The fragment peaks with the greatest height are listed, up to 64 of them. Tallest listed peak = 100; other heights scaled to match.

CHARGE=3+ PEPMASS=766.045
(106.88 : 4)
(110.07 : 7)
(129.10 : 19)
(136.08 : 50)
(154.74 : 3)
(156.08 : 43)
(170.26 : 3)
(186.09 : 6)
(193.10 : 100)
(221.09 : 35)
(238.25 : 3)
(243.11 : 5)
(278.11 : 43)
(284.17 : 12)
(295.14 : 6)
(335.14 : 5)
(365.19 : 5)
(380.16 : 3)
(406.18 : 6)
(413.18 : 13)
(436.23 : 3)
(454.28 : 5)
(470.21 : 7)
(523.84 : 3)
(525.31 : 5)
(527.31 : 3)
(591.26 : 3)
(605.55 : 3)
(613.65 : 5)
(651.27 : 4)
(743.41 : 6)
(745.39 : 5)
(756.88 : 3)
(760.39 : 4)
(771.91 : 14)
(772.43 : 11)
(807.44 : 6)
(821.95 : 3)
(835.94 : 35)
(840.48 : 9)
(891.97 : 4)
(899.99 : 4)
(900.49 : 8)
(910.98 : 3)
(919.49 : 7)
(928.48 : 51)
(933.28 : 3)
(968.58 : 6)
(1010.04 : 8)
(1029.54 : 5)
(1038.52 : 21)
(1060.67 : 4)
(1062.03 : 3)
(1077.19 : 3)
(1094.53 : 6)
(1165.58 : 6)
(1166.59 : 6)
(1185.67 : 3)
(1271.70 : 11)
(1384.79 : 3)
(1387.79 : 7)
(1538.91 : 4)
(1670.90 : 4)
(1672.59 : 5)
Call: GYGYGQGAGTLSTDKGESLGIKH 0.99
Elemental formula: C99H154N28O35; Share of listed intensity explained: 65%; Protein: Cysteine and glycine-rich protein 1 (CSRP1, P21291); Protein positions: 70-92; Taxon: Homo sapiens; Observed mass: 2295.113 Da; Residues whose order the peaks leave open: G1-Y2, G5-Q6, T10-L19, G20-I21
Ions assigned: 110.07 -> H immonium; 136.08 -> Y immonium; 156.08 -> y1; 186.09 -> int. GQ; 193.10 -> a2; 221.09 -> b2; 243.11 -> int. GQG; 278.11 -> b3; 284.17 -> y2; 406.18 -> int. GYGQ; 454.28 -> y4; 743.41 -> y14++; 771.91 -> y15++; 807.44 -> y16++; 835.94 -> y17++; 928.48 -> y19++; 1038.52 -> y21++; 1062.03 -> b22-H2O++

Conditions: Sample origin: Homo sapiens. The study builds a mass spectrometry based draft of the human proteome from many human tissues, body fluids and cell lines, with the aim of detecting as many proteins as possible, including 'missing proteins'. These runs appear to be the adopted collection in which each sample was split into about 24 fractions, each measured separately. Ions fragmented via HCD.